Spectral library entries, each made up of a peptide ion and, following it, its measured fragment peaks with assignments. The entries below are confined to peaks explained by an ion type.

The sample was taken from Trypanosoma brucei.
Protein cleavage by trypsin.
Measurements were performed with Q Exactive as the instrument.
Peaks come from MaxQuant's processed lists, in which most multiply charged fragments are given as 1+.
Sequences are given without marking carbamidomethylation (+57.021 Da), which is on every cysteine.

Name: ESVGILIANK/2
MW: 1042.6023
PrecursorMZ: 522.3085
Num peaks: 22
102.056 16 a1
129.103 41 y1-H2O
130.087 18 y1-NH3
143.118 21 int GI-CO
147.113 24 y1
157.134 16 int IA-CO
171.113 11 int GI
185.129 19 int IA
189.087 14 a2
199.072 28 b2-H2O
217.082 16 b2
227.175 10 int IL
261.156 26 y2
298.140 29 b3-H2O
332.193 52 y3
355.162 44 b4-H2O
445.277 37 y4
468.247 16 b5-H2O
558.361 100 y5
671.448 17 y6
728.467 88 y7
827.534 18 y8
Posterior probability: 99%

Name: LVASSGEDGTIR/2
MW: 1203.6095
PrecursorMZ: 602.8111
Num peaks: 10
175.119 28 y1
185.165 78 a2
213.160 37 b2
258.144 13 int VAS
446.273 15 y4
561.297 10 y5
747.359 17 y7
834.393 22 y8
921.427 36 y9
992.466 100 y10
Posterior probability: 99%

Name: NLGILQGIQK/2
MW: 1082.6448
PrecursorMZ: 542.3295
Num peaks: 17
129.103 13 y1-H2O
147.113 8 y1
200.140 100 a2
211.108 8 b2-NH3
228.135 50 b2
242.151 7 int LQ
257.161 7 a3
258.145 12 y2-NH3
275.171 13 y2
285.156 29 b3
299.172 12 int LQG
445.278 24 y4
556.311 11 y5-NH3
573.337 12 y5
686.420 46 y6
799.505 10 y7
856.526 77 y8
Posterior probability: 99%